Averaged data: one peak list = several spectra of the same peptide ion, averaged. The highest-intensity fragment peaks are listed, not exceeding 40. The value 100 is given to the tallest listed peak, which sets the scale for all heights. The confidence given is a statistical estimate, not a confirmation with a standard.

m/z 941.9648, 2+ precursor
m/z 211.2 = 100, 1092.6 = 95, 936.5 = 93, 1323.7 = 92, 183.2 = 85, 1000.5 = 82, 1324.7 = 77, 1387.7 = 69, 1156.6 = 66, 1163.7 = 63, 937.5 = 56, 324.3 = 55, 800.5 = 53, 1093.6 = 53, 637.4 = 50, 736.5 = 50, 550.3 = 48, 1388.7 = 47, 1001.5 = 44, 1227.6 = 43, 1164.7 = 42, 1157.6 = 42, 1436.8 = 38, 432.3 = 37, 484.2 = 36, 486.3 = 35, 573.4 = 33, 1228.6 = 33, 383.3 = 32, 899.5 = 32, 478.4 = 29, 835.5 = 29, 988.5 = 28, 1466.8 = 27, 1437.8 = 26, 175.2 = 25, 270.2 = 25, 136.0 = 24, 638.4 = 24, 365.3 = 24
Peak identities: y1 175.2, y4 550.3, y5 637.4, y6 800.5, y7 899.5, y8 1000.5, y10 1156.6, y11 1227.6, y12 1387.7, b3 270.2, b4 383.3, b4-H2O 365.3, b5-H2O 478.4, immonium Y 136.0, y8 isotope 1001.5, y10 isotope 1157.6, y11 isotope 1228.6, y12 isotope 1388.7
Leading candidate: TAPLLC[+57.0215]AGVTVYSPMM[+15.9949]R
How sure: 0.50
Lower-ranked matches: TAPLLC[+57.0215]AGVTVYSPM[+15.9949]MR [0.50]

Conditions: Sample: Zea mays. The data were collected using HCD fragmentation. Fragment m/z values are accurate only to about 0.5.